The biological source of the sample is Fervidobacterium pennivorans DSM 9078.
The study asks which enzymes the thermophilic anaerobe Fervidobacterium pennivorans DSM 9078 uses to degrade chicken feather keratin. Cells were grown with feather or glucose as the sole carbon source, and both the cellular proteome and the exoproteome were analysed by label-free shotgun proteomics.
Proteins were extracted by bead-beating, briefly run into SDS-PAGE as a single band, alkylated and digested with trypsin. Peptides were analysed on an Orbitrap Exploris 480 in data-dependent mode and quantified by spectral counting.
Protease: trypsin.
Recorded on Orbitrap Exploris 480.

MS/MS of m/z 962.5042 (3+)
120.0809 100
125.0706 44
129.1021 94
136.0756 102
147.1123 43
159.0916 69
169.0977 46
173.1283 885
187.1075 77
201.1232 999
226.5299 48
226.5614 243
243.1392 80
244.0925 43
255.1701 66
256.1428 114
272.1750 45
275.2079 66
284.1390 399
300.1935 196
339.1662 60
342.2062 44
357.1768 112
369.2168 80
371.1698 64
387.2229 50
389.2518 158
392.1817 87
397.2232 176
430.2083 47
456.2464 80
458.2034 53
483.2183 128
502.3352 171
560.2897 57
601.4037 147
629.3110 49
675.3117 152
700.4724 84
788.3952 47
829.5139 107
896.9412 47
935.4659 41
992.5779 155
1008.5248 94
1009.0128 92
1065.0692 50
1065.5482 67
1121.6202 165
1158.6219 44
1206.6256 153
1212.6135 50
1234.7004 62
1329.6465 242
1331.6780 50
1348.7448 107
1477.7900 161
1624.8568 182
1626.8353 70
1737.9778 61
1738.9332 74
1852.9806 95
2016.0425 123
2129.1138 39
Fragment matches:
147.11	y1 +K
275.21	y2 +K
389.25	y3 +N
502.34	y4 +I
601.40	y5 +V
700.47	y6 +V
829.51	y7 +E
992.58	y8 +Y
1121.62	y9 +E
1234.70	y10 +L
1348.74	y11 +N
1477.79	y12 +E
1624.86	y13 +F
1852.98	y15 +DL
2016.04	y16 +Y
1008.52	y16^2+
2129.11	y17 +I
1065.07	y17^2+
1206.63	y19^2+ +PW
201.12	b2 +SL
300.19	b3 +V
387.22	b4 +S
129.10	y1-18
369.22	b4-18
456.25	b5-18
173.13	a2
169.10	int(VS-18)
187.11	int(VS)
244.09	int(EN)
256.14	int(PW-28)
284.14	int(PW)
339.17	int(ENL-18)
357.18	int(ENL)
371.17	int(SPW)
392.18	int(IYD)
397.22	int(PWI)
458.20	int(SSPW)
560.29	int(PWIY)
675.31	int(PWIYD)
788.40	int(PWIYDL)
120.08	Imm-F
136.08	Imm-Y
159.09	Imm-W
Best hit: SLVSSPWIYDLFENLEYEVVINKK (0.99)
PTMs: none; Molecular formula: C136H205N29O40; Monoisotopic mass: 2884.4899 Da; Intensity explained: 79%; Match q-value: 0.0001; Taxon: Fervidobacterium pennivorans; Neutral mass: 2884.491 Da